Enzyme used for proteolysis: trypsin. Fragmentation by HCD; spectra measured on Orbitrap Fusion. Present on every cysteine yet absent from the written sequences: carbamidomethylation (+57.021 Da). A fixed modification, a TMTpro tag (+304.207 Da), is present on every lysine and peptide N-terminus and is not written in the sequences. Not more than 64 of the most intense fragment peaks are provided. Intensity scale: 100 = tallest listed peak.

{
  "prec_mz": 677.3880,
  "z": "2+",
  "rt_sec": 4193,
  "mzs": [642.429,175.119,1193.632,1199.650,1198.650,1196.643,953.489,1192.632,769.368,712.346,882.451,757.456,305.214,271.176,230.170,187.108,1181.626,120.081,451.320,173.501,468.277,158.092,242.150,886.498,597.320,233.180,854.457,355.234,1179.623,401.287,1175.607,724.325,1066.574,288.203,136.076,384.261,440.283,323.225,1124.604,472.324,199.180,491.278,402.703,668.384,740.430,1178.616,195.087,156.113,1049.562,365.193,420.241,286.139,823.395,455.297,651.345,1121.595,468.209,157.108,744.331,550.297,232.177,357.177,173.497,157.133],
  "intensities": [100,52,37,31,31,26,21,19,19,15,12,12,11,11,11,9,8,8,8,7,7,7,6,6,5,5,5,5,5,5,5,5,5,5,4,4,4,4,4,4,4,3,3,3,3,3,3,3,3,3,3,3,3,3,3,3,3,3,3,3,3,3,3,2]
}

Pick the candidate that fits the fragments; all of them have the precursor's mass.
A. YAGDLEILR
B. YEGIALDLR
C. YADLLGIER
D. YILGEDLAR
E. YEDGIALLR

YEDGIALLR (E).

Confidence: very strong
Fragment annotation:
Y immonium: 136.076
y1-H2O: 157.108
y1-NH3: 158.092
y1: 175.119
internal-GIA: 242.150
y2-NH3: 271.176
internal-DGI: 286.139
y2: 288.203
intact tag: 305.214
internal-GIAL: 355.234
internal-DGIA: 357.177
y3-NH3: 384.261
y3: 401.287
a1: 440.283
y4-NH3: 455.297
b1: 468.277
y4: 472.324
b2: 597.320
y6: 642.429
precursor-H2O++: 668.384
b3: 712.346
y7-NH3: 740.430
y7: 757.456
b4: 769.368
a5: 854.457
b5: 882.451
y8: 886.498
b6: 953.489
b7: 1066.574